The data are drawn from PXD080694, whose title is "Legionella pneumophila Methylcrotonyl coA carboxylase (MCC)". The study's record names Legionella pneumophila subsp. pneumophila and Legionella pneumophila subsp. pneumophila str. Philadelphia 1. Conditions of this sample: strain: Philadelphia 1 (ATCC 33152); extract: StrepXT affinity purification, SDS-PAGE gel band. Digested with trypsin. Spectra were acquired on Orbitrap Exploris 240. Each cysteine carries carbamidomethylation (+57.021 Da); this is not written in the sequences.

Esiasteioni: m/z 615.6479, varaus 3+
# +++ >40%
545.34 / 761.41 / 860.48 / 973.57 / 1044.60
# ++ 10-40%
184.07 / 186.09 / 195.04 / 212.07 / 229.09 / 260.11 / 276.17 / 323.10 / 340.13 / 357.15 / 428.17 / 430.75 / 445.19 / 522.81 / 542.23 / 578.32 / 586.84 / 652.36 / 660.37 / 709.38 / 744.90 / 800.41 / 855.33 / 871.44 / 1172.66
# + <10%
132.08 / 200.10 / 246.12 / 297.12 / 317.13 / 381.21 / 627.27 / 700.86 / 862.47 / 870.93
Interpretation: NNQANMQALVTDLREK
Estimated confidence: near certain
Modified residues: none; Formula: C75H129N25O27S; Precursor mass error: +0.4 ppm; Intensity explained: 81%; Cleavages seen: 11 of 15; Neutral mass: 1843.922 Da; Stretches of unproven order: L13-K16
Identified fragments: 186.09 -> internal AN, 200.10 -> internal QA, 212.07 -> b2-NH3, 229.09 -> b2, 260.11 -> internal MQ, 317.13 -> internal ANM, 340.13 -> b3-NH3, 357.15 -> b3, 381.21 -> y6^2+, 430.75 -> y7^2+, 445.19 -> internal QANM, 522.81 -> y9^2+, 542.23 -> b5, 545.34 -> y4, 578.32 -> y10-NH3^2+, 586.84 -> y10^2+, 652.36 -> y11^2+, 660.37 -> y5, 700.86 -> y12-NH3^2+, 709.38 -> y12^2+, 744.90 -> y13^2+, 761.41 -> y6, 800.41 -> y14-NH3^2+, 860.48 -> y7, 973.57 -> y8, 1044.60 -> y9, 1172.66 -> y10